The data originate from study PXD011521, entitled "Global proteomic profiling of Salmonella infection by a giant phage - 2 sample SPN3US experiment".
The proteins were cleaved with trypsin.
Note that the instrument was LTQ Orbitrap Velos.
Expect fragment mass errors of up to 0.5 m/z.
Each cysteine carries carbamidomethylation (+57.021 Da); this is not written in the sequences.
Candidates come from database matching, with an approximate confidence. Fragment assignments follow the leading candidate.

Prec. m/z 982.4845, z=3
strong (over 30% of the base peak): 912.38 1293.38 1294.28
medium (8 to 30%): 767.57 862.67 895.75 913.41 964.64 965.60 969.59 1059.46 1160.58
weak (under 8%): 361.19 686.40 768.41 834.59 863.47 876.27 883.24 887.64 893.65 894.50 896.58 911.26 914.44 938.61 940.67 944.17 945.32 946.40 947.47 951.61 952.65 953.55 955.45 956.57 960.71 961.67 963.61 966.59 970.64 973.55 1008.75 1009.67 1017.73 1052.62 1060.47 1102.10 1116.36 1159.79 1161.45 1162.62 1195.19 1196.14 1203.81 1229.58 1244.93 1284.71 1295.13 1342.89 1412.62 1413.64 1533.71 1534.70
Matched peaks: 686.40 (y6), 912.38 (y8), 1059.46 (y9), 1160.58 (y10), 1533.71 (y13), 767.57 (y13++), 952.65 (y16++), 1102.10 (y19++), 1195.19 (y21++), 1293.38 (y23++), 862.67 (y23+++), 1342.89 (y24++), 895.75 (y24+++), 361.19 (b3), 1412.62 (b13), 893.65 (b16++), 1017.73 (b18++), 913.41 (y8 isotope), 1060.47 (y9 isotope), 1161.45 (y10 isotope), 1413.64 (b13 isotope), 1534.70 (y13 isotope)
Best hit: FNVPVADADLEKLPYITFPEGSEEHK
Reliability: 50%
Could also be: FNVPVADADIEKLPYITFPEGSEEHK (prob. 50%)
The sequence fits with Ile and with Leu.